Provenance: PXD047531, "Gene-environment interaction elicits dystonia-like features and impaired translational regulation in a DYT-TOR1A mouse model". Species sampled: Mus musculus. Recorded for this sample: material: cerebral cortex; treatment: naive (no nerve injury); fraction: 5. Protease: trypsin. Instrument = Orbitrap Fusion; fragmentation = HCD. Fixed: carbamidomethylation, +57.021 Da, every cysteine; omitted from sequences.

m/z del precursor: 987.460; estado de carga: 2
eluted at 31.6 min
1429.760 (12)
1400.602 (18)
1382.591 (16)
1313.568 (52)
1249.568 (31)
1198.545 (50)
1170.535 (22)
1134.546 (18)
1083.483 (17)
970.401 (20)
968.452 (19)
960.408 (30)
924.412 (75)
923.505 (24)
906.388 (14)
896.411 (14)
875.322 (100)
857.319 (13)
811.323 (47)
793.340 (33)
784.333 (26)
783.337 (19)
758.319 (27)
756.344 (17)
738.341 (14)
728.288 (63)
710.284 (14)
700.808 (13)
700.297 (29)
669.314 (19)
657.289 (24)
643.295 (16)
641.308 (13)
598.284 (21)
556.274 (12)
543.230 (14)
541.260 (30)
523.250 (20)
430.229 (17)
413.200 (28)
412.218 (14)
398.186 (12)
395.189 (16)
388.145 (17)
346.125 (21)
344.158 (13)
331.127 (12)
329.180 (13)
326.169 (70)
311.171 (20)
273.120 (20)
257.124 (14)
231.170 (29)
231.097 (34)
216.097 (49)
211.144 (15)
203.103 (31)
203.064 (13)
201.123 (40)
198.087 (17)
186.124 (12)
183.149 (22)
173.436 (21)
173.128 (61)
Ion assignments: 231.170 is y2 +LV | 231.097 is b2 +TE | 346.125 is b3 +D | 728.288 is b7 | 875.322 is b8 +M[Oxidation] | 543.230 is b10^2 +LP | 1198.545 is b11 +L | 1313.568 is b12 +D | 657.289 is b12^2 | 1400.602 is b13 +S | 700.808 is b13^2 | 793.340 is b15^2 +QG | 710.284 is b7-H2O | 811.323 is b8-CH4SO | 857.319 is b8-H2O | 924.412 is b9-CH4SO | 970.401 is b9-H2O | 1134.546 is b11-CH4SO | 1249.568 is b12-CH4SO | 1382.591 is b13-H2O | 784.333 is b15-H2O^2 | 203.103 is a2 | 198.087 is internal-GAS-H2O | 216.097 is internal-GAS | 257.124 is internal-QGA | 273.120 is internal-SQG | 329.180 is internal-GASL | 331.127 is internal-DSQ | 344.158 is internal-SQGA | 388.145 is internal-DSQG | 398.186 is internal-HM[Oxidation]L | 541.260 is internal-PLDSQ | 598.284 is internal-PLDSQG
Matches: {"TEDSSAHM[Oxidation]LPLDSQGASLV": "very strong"}
Modified residues: oxidation on M8; Monoisotopic mass: 1972.9048 Da; Intensity explained: 58%; Bond coverage: 10 of 18; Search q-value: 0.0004; Protein: Protein phosphatase 1 regulatory subunit 1A (Ppp1r1a, Q9ERT9); Organism: Mus musculus